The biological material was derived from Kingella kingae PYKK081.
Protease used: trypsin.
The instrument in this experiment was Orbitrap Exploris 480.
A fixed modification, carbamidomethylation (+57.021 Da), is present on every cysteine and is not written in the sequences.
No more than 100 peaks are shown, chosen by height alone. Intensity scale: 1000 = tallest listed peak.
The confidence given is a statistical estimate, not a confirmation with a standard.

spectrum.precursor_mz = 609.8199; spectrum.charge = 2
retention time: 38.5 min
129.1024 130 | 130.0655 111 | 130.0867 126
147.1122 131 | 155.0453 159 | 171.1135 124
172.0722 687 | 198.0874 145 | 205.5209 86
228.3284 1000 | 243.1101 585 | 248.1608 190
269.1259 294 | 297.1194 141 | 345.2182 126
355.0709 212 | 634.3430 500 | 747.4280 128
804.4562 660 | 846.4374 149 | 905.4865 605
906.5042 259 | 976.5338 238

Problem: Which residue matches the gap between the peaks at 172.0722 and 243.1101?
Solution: The residue matching the gap of 71.0379 is alanine (A), residue mass 71.0371.

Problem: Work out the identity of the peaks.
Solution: 129.1024: y(1)-H2O | 130.0867: y(1)-NH3 | 147.1122: y(1) | 155.0453: b(2)-NH3 | 171.1135: int. GI | 172.0722: b(2) | 243.1101: b(3) | 248.1608: y(2) | 297.1194: b(4)-NH3 | 634.3430: y(6) | 747.4280: y(7) | 804.4562: y(8) | 976.5338: y(10)

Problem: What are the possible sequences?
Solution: GNAATGIGTEVTK
Assignment confidence: secure, 99%
Lower-ranked matches: none found

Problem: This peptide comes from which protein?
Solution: Knh (knh, K7QVS8), residues 1182 to 1194.

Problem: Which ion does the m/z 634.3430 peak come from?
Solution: The peak at m/z 634.3430 is y(6): the last 6 residues (GTEVTK), charge 1+.

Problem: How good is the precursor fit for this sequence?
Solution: m/z (calc) = 609.8199; error = +0.1 ppm.